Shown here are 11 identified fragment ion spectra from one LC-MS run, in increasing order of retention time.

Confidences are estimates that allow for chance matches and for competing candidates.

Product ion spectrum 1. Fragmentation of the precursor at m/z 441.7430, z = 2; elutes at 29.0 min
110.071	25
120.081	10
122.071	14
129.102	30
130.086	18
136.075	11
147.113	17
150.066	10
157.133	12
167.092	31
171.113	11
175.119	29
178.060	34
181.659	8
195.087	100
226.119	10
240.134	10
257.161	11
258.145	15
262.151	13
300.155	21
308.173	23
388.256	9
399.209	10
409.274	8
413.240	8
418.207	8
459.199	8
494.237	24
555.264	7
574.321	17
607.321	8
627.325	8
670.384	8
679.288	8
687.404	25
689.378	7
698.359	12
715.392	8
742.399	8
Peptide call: LAALDHSR - confident
Elemental formula: C37H63N13O12
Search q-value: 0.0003
Source protein: Putative antitoxin VapB19 (vapB19, P95006)
Protein's organism: Mycobacterium tuberculosis
Fragment assignments:
110.071	25	immonium H
120.081	10	none
122.071	14	none
129.102	30	none
130.086	18	none
136.075	11	none
147.113	17	none
150.066	10	none
157.133	12	a2
167.092	31	none
171.113	11	none
175.119	29	y1
178.060	34	none
181.659	8	none
195.087	100	none
226.119	10	none
240.134	10	none
257.161	11	none
258.145	15	none
262.151	13	y2
300.155	21	none
308.173	23	none
388.256	9	none
399.209	10	y3
409.274	8	none
413.240	8	none
418.207	8	none
459.199	8	none
494.237	24	none
555.264	7	none
574.321	17	none
607.321	8	none
627.325	8	y5
670.384	8	none
679.288	8	none
687.404	25	none
689.378	7	none
698.359	12	y6
715.392	8	none
742.399	8	none
Likely also present: GHLGELQK (2+), giving y1 147.113, b2 195.087, b3 308.173, y3 388.256, b5 494.237, y5 574.321, b6 607.321, y6 687.404

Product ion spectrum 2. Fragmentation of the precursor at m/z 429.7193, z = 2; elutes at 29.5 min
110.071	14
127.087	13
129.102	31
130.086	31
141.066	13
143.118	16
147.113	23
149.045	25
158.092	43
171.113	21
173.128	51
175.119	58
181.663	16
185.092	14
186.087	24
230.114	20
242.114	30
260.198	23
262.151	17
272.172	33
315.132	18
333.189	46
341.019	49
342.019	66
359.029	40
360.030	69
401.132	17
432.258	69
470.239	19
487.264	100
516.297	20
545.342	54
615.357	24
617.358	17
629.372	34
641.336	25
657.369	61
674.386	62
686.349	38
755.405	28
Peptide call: ATGIDEPR - probable
Elemental formula: C35H59N11O14
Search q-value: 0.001
Source protein: Conserved protein (Rv0862c, O53874)
Protein's organism: Mycobacterium tuberculosis
Fragment assignments:
110.071	14	none
127.087	13	none
129.102	31	none
130.086	31	none
141.066	13	none
143.118	16	none
147.113	23	none
149.045	25	none
158.092	43	y1-NH3
171.113	21	none
173.128	51	none
175.119	58	y1
181.663	16	none
185.092	14	none
186.087	24	none
230.114	20	b3
242.114	30	none
260.198	23	none
262.151	17	none
272.172	33	y2
315.132	18	none
333.189	46	none
341.019	49	none
342.019	66	none
359.029	40	none
360.030	69	none
401.132	17	none
432.258	69	none
470.239	19	none
487.264	100	none
516.297	20	none
545.342	54	none
615.357	24	none
617.358	17	none
629.372	34	none
641.336	25	none
657.369	61	none
674.386	62	none
686.349	38	y6
755.405	28	none

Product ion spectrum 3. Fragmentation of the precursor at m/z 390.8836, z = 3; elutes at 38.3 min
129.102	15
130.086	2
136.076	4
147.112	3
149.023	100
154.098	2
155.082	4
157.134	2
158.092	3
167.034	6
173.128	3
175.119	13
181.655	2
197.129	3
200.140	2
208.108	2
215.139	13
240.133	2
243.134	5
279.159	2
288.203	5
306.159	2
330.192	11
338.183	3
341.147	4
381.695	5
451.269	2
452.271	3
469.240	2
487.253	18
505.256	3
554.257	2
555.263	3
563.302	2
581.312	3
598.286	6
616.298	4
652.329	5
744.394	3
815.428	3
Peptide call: LELAKEPGGEK - confident
Elemental formula: C51H87N13O18
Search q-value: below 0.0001
Source protein: Biotin-dependent long chain acyl-coenzyme A carboxylase beta4 subunit (accD4, O53578)
Protein's organism: Mycobacterium tuberculosis
Fragment assignments:
129.102	15	y1-H2O
130.086	2	y1-NH3
136.076	4	none
147.112	3	y1
149.023	100	none
154.098	2	none
155.082	4	none
157.134	2	none
158.092	3	none
167.034	6	none
173.128	3	none
175.119	13	none
181.655	2	none
197.129	3	none
200.140	2	none
208.108	2	none
215.139	13	a2
240.133	2	none
243.134	5	b2
279.159	2	none
288.203	5	none
306.159	2	none
330.192	11	none
338.183	3	none
341.147	4	EPGG internal
381.695	5	none
451.269	2	none
452.271	3	none
469.240	2	y5-H2O
487.253	18	y5
505.256	3	none
554.257	2	none
555.263	3	none
563.302	2	none
581.312	3	none
598.286	6	y6-H2O
616.298	4	y6
652.329	5	none
744.394	3	y7
815.428	3	y8

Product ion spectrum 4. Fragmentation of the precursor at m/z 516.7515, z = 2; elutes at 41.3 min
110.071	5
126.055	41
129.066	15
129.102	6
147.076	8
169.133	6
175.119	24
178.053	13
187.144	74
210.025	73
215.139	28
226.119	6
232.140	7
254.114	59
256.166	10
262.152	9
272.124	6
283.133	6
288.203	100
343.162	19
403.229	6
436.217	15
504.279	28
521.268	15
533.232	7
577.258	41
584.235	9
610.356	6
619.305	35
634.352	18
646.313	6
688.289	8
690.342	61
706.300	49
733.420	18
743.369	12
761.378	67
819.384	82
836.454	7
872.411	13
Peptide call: [Acetyl]-TQAADTDIR - confident
Elemental formula: C41H69N13O18
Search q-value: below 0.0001
Source protein: NADH-quinone oxidoreductase subunit G (nuoG, P9WIV9)
Protein's organism: Mycobacterium tuberculosis
Fragment assignments:
110.071	5	none
126.055	41	none
129.066	15	none
129.102	6	none
147.076	8	none
169.133	6	none
175.119	24	y1
178.053	13	none
187.144	74	none
210.025	73	none
215.139	28	none
226.119	6	none
232.140	7	none
254.114	59	b2-H2O
256.166	10	none
262.152	9	none
272.124	6	b2
283.133	6	none
288.203	100	y2
343.162	19	b3
403.229	6	y3
436.217	15	y8-H2O++
504.279	28	y4
521.268	15	none
533.232	7	none
577.258	41	none
584.235	9	none
610.356	6	none
619.305	35	y5
634.352	18	none
646.313	6	none
688.289	8	none
690.342	61	y6
706.300	49	none
733.420	18	none
743.369	12	y7-H2O
761.378	67	y7
819.384	82	none
836.454	7	none
872.411	13	y8-NH3

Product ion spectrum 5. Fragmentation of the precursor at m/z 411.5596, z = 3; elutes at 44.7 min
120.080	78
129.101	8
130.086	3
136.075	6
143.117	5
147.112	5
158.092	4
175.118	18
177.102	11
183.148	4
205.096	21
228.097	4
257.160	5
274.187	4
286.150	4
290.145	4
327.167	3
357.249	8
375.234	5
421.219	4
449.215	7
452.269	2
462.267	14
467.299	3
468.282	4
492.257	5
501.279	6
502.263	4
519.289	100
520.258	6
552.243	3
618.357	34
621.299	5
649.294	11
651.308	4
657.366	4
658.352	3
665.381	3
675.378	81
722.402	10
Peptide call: REYAEVQPLK - probable
Elemental formula: C55H89N15O17
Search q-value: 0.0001
Source protein: Adenosylhomocysteinase (ahcY, P9WGV3)
Protein's organism: Mycobacterium tuberculosis
Fragment assignments:
120.080	78	none
129.101	8	y1-H2O
130.086	3	y1-NH3
136.075	6	immonium Y
143.117	5	none
147.112	5	y1
158.092	4	none
175.118	18	none
177.102	11	none
183.148	4	none
205.096	21	none
228.097	4	none
257.160	5	none
274.187	4	none
286.150	4	b2
290.145	4	none
327.167	3	none
357.249	8	y3
375.234	5	none
421.219	4	a3
449.215	7	b3
452.269	2	none
462.267	14	none
467.299	3	y4-H2O
468.282	4	y4-NH3
492.257	5	none
501.279	6	none
502.263	4	none
519.289	100	none
520.258	6	none
552.243	3	none
618.357	34	none
621.299	5	a5
649.294	11	b5
651.308	4	none
657.366	4	none
658.352	3	none
665.381	3	none
675.378	81	none
722.402	10	none
Likely also present: FGVGSTVR (2+), giving y1 175.118, b2 205.096, y2 274.187, y3 375.234, y4 462.267, y5 519.289, y6 618.357, y7 675.378

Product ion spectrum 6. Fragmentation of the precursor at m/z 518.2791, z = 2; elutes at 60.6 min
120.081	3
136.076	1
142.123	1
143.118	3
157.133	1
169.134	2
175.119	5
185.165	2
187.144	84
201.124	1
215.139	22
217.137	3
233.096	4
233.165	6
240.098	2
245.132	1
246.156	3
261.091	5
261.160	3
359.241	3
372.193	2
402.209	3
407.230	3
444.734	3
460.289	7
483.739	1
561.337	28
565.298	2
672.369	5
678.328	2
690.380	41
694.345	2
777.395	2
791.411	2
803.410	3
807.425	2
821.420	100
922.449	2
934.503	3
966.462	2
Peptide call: TLMETTLAR - confident
Elemental formula: C43H78N12O15S
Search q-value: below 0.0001
Source protein: ATP-dependent Clp protease proteolytic subunit 2 (clpP2, P9WPC3)
Protein's organism: Mycobacterium tuberculosis
Fragment assignments:
120.081	3	none
136.076	1	none
142.123	1	none
143.118	3	none
157.133	1	none
169.134	2	none
175.119	5	y1
185.165	2	none
187.144	84	a2
201.124	1	none
215.139	22	b2
217.137	3	LM-CO internal
233.096	4	ME-CO internal
233.165	6	none
240.098	2	none
245.132	1	LM internal
246.156	3	y2
261.091	5	ME internal
261.160	3	none
359.241	3	y3
372.193	2	none
402.209	3	y7-H2O++
407.230	3	none
444.734	3	none
460.289	7	y4
483.739	1	none
561.337	28	y5
565.298	2	none
672.369	5	y6-H2O
678.328	2	none
690.380	41	y6
694.345	2	none
777.395	2	none
791.411	2	none
803.410	3	y7-H2O
807.425	2	none
821.420	100	y7
922.449	2	none
934.503	3	y8
966.462	2	none
Likely also present: LDLEGTPYK (2+), giving y3 407.230, y5 565.298, y6 694.345, y7 807.425, y8 922.449

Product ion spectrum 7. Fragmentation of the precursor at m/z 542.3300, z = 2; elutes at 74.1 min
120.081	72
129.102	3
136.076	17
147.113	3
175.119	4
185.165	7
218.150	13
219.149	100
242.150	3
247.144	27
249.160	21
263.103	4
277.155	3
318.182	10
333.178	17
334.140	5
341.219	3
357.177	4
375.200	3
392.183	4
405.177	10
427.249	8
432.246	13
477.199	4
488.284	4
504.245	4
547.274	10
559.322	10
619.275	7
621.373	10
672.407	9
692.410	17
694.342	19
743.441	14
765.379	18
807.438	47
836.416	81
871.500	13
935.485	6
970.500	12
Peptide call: VLQAIALAER - probable
Elemental formula: C48H86N14O14
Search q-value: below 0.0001
Source protein: Glutamate synthase [NADPH] large chain (gltB, P96218)
Protein's organism: Mycobacterium tuberculosis
Fragment assignments:
120.081	72	none
129.102	3	none
136.076	17	none
147.113	3	none
175.119	4	y1
185.165	7	a2
218.150	13	none
219.149	100	none
242.150	3	none
247.144	27	none
249.160	21	none
263.103	4	none
277.155	3	none
318.182	10	none
333.178	17	none
334.140	5	none
341.219	3	b3
357.177	4	none
375.200	3	y3
392.183	4	none
405.177	10	none
427.249	8	y8-H2O++
432.246	13	none
477.199	4	none
488.284	4	y4
504.245	4	none
547.274	10	none
559.322	10	y5
619.275	7	none
621.373	10	none
672.407	9	y6
692.410	17	none
694.342	19	none
743.441	14	y7
765.379	18	none
807.438	47	none
836.416	81	none
871.500	13	y8
935.485	6	none
970.500	12	none
Likely also present: FVAAFDVDAK (2+), giving y1 147.113, y2 218.150, b2 247.144, b3 318.182, y3 333.178, y4 432.246, y5 547.274, y6 694.342, y7 765.379, y8 836.416, y9 935.485

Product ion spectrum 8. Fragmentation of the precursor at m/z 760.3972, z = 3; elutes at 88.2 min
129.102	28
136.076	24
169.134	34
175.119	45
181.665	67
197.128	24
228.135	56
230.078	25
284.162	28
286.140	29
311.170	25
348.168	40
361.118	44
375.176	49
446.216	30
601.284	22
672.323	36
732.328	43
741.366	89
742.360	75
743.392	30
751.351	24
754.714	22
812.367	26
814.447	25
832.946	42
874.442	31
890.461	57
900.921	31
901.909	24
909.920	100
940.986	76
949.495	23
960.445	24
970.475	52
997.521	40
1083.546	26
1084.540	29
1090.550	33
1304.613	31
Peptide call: VGELTDSLHRDELANAQAALR - probable
Elemental formula: C95H159N31O34
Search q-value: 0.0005
Source protein: Chromosome partition protein Smc (smc, P9WGF3)
Protein's organism: Mycobacterium tuberculosis
Fragment assignments:
129.102	28	a2
136.076	24	none
169.134	34	none
175.119	45	y1
181.665	67	none
197.128	24	none
228.135	56	none
230.078	25	none
284.162	28	none
286.140	29	b3
311.170	25	none
348.168	40	none
361.118	44	none
375.176	49	none
446.216	30	none
601.284	22	none
672.323	36	none
732.328	43	none
741.366	89	none
742.360	75	none
743.392	30	none
751.351	24	none
754.714	22	prec-NH3+++
812.367	26	none
814.447	25	y8
832.946	42	y15++
874.442	31	none
890.461	57	y16++
900.921	31	none
901.909	24	none
909.920	100	none
940.986	76	y17++
949.495	23	none
960.445	24	none
970.475	52	none
997.521	40	y18++
1083.546	26	none
1084.540	29	none
1090.550	33	y20++
1304.613	31	none

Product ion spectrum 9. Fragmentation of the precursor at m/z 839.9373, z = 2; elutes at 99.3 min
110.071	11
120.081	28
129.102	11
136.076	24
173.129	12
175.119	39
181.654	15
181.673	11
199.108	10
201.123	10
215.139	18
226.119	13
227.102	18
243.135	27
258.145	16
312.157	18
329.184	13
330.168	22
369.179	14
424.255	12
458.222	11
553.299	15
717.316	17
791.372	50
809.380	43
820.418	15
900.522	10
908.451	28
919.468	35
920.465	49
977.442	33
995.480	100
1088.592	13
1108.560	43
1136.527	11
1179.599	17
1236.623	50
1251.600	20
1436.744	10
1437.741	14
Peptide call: IESLGAISVATAEFDR - confident
Elemental formula: C73H119N19O26
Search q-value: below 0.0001
Source protein: DNA repair protein RecN (recN, P9WHI7)
Protein's organism: Mycobacterium tuberculosis
Fragment assignments:
110.071	11	none
120.081	28	immonium F
129.102	11	none
136.076	24	none
173.129	12	SL-CO internal
175.119	39	y1
181.654	15	none
181.673	11	none
199.108	10	none
201.123	10	SL internal
215.139	18	a2
226.119	13	none
227.102	18	none
243.135	27	b2
258.145	16	SLG internal
312.157	18	b3-H2O
329.184	13	SLGA internal
330.168	22	b3
369.179	14	none
424.255	12	none
458.222	11	none
553.299	15	b6-H2O
717.316	17	none
791.372	50	y7-H2O
809.380	43	y7
820.418	15	none
900.522	10	none
908.451	28	y8
919.468	35	none
920.465	49	none
977.442	33	none
995.480	100	y9
1088.592	13	none
1108.560	43	y10
1136.527	11	none
1179.599	17	y11
1236.623	50	y12
1251.600	20	none
1436.744	10	y14
1437.741	14	y14 13C

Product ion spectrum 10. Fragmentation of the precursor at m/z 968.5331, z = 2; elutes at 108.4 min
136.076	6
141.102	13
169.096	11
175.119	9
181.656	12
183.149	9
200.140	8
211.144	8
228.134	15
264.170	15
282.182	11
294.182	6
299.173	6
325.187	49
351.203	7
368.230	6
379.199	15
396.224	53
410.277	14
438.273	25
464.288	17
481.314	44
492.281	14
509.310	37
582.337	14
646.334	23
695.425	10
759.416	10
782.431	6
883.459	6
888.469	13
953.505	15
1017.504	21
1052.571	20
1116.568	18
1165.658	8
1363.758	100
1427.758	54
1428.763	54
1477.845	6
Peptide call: APLNLPTLVEELPM[Oxidation]VQR - confident
Elemental formula: C86H146N22O26S
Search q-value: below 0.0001
Source protein: Methyltransferase type 12 domain-containing protein (Rv2954c, I6X5U4)
Protein's organism: Mycobacterium tuberculosis
Fragment assignments:
136.076	6	none
141.102	13	a2
169.096	11	b2
175.119	9	y1
181.656	12	none
183.149	9	PL-CO internal
200.140	8	LN-CO internal
211.144	8	PL internal
228.134	15	LN internal
264.170	15	b3-H2O
282.182	11	b3
294.182	6	none
299.173	6	none
325.187	49	PLN internal
351.203	7	none
368.230	6	a4
379.199	15	b4-NH3
396.224	53	b4
410.277	14	none
438.273	25	PLNL internal
464.288	17	none
481.314	44	a5
492.281	14	b5-NH3
509.310	37	b5
582.337	14	y5-CH4SO
646.334	23	y5
695.425	10	y6-CH4SO
759.416	10	y6
782.431	6	none
883.459	6	none
888.469	13	y7
953.505	15	y8-CH4SO
1017.504	21	y8
1052.571	20	y9-CH4SO
1116.568	18	y9
1165.658	8	y10-CH4SO
1363.758	100	y12-CH4SO
1427.758	54	y12
1428.763	54	y12 13C
1477.845	6	none

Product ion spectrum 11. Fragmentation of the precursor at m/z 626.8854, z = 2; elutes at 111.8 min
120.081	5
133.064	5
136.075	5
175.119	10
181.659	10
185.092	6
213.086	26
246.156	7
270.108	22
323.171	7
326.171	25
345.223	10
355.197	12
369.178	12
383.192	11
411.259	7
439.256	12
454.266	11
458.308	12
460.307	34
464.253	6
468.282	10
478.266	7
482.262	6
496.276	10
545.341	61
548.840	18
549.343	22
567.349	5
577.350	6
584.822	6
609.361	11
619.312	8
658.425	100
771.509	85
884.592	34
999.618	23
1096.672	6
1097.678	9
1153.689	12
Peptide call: VGPDLLLSLVAR - confident
Elemental formula: C57H101N15O16
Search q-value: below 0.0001
Source protein: Riboflavin biosynthesis protein RibD (ribD, P9WPH1)
Protein's organism: Mycobacterium tuberculosis
Fragment assignments:
120.081	5	none
133.064	5	none
136.075	5	none
175.119	10	y1
181.659	10	none
185.092	6	PD-CO internal
213.086	26	PD internal
246.156	7	y2
270.108	22	GPD internal
323.171	7	none
326.171	25	PDL internal
345.223	10	y3
355.197	12	none
369.178	12	b4
383.192	11	GPDL internal
411.259	7	none
439.256	12	PDLL internal
454.266	11	a5
458.308	12	y4
460.307	34	none
464.253	6	b5-H2O
468.282	10	none
478.266	7	none
482.262	6	b5
496.276	10	none
545.341	61	y5
548.840	18	y10++
549.343	22	y10++ 13C
567.349	5	none
577.350	6	y11++
584.822	6	none
609.361	11	none
619.312	8	none
658.425	100	y6
771.509	85	y7
884.592	34	y8
999.618	23	y9
1096.672	6	y10
1097.678	9	none
1153.689	12	y11

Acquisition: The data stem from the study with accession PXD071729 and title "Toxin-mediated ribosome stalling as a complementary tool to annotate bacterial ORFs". Sample origin: Mycobacterium tuberculosis H37Rv. For digestion, trypsin was used. Which instrument? Orbitrap Eclipse.